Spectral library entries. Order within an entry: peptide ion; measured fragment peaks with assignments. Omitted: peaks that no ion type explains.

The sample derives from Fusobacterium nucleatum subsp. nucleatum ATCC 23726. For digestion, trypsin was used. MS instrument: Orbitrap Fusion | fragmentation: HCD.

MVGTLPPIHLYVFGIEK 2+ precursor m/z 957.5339
203.122, 77 [a2]
231.117, 61 [b2]
258.145, 51 [y2-H2O]
276.156, 28 [y2]
288.138, 24 [b3]
371.176, 64 [b4-H2O]
371.230, 23 [y3-H2O]
389.186, 33 [b4]
706.902, 81 [y12++]
855.464, 27 [y7]
968.546, 37 [y8]
1105.604, 27 [y9]
1315.742, 30 [y11]
1412.796, 100 [y12]
Estimated probability: 99%

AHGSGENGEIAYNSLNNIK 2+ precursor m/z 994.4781
181.109, 24 [a2]
195.088, 7 [HG internal]
200.139, 7 [LN-CO internal]
209.104, 100 [b2]
228.134, 6 [LN internal]
229.094, 13 [NN internal]
260.197, 13 [y2]
266.125, 30 [b3]
342.178, 12 [LNN internal]
353.158, 14 [b4]
357.214, 8 [y3-NH3]
374.241, 15 [y3]
429.211, 7 [NSLN internal]
471.257, 13 [y4-NH3]
488.284, 22 [y4]
539.221, 12 [b6]
601.369, 9 [y5]
653.266, 7 [b7]
688.400, 19 [y6]
694.298, 6 [b14++]
710.287, 7 [b8]
802.443, 20 [y7]
822.305, 6 [b9-NH3]
839.330, 34 [b9]
935.392, 8 [b10-NH3]
952.414, 27 [b10]
965.506, 20 [y8]
1023.449, 24 [b11]
1036.543, 23 [y9]
1149.628, 11 [y10]
1186.514, 13 [b12]
1300.556, 7 [b13]
1335.695, 9 [y12]
1387.588, 7 [b14]
1449.733, 8 [y13]
1779.852, 11 [y17]
Estimated probability: 99%

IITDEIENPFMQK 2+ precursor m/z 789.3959
147.113, 38 [y1]
199.181, 100 [a2]
227.176, 44 [b2]
258.146, 19 [y2-NH3]
341.147, 45 [ENP internal]
346.126, 31 [TDE internal]
406.213, 20 [y3]
504.229, 19 [PFMQ internal]
650.336, 68 [y5]
764.379, 26 [y6]
893.424, 18 [y7]
989.472, 18 [y8-NH3]
1006.507, 17 [y8]
1351.628, 21 [y11]
Estimated probability: 99%